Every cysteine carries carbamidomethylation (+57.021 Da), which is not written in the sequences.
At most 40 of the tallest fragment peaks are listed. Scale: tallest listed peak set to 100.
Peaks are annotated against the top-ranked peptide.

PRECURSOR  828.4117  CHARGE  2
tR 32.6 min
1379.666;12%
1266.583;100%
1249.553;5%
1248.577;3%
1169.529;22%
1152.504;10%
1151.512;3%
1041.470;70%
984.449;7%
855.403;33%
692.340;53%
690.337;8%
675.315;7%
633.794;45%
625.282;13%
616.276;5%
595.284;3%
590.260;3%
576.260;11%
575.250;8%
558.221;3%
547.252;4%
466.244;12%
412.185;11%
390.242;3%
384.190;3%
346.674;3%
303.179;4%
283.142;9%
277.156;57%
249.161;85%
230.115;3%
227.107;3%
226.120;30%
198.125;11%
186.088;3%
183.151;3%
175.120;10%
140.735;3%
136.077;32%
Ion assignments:
ion	m/z
y1 +R	175.120
y2 +Q	303.179
y3 +Y	466.244
y4 +E	595.284
y5 +P	692.340
y6 +Y	855.403
y7 +E	984.449
y8 +G	1041.470
y9 +Q	1169.529
y10 +P	1266.583
y10^2	633.794
y11 +L	1379.666
y11^2	690.337
b2 +YI	277.156
b3 +L	390.242
y5-17	675.315
y9-18	1151.512
y9-17	1152.504
y9-18^2	576.260
y10-18	1248.577
y10-17	1249.553
y10-17^2	625.282
a2	249.161
QG internal	186.088
PQ-28 internal	198.125
PQ internal	226.120
PQG internal	283.142
PQGE internal	412.185
PQGEY internal	575.250
imm(Y)	136.077
Potential peptides:
* YILPQGEYPEYQR, 99%
Chemical formula: C77H110N18O23
Theoretical neutral mass: 1654.7991 Da
Precursor mass error: +5.9 ppm
Intensity explained: 96%
Backbone bonds with an ion: 11 of 12
Neutral mass: 1654.809 Da
Order not shown by the fragments: Y1-I2

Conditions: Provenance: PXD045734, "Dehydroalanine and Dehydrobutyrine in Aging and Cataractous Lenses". Sample source (organism): Homo sapiens. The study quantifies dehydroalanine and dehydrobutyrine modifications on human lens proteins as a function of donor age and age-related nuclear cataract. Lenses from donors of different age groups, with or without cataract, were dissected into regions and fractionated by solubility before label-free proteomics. Conditions of this sample: material: lens fiber cells; extract: urea-insoluble fraction. The protease here was trypsin. Fragment spectra were generated by HCD and measured on Q Exactive.